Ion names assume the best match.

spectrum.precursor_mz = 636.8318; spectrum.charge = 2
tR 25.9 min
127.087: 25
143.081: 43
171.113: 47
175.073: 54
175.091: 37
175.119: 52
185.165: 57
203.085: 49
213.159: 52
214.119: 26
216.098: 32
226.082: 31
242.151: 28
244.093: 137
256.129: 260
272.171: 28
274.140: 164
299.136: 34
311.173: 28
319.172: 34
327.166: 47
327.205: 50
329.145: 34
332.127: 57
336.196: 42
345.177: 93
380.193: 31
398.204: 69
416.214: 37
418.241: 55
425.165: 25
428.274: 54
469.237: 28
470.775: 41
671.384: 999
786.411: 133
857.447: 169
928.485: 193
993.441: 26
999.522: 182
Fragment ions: 175.119 y1 +R, 319.172 y3 +SG, 418.241 y4 +V, 671.384 y7 +PGV, 336.196 y7^2, 786.411 y8 +D, 857.447 y9 +A, 928.485 y10 +A, 999.522 y11 +A, 175.073 b2 +SS, 274.140 b3 +V, 345.177 b4 +A, 416.214 b5 +A, 256.129 b3-H2O, 327.166 b4-H2O, 398.204 b5-H2O, 469.237 b6-H2O, 143.081 int. AA, 171.113 int. VA, 214.119 int. AAA, 242.151 int. VAA, 329.145 int. AAAD
Best hit: SSVAAADPGVVSGR
Confidence: almost certain
Alternatives: none
Chemical formula: C52H89N17O20 | Theoretical neutral mass: 1271.6470 Da | Mass error: +1.6 ppm | Share of listed intensity explained: 78% | Bonds covered: 9 of 13 | Protein match: FHA domain-containing protein (FRAAL6749, Q0RB16) | Residues: 118-131 | Taxon: Frankia alni | Measured neutral mass: 1271.649 Da | Order not fixed by the main ion series: P8-V10, S12-G13

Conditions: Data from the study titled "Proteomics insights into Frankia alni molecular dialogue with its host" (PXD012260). Sample from Frankia alni ACN14a. Proteins briefly run into SDS-PAGE, excised as a single band, trypsin-digested; peptides analysed by nanoLC-MS/MS on a Q Exactive HF. Recorded for this sample: strain: ACN14a. Digestion enzyme: trypsin.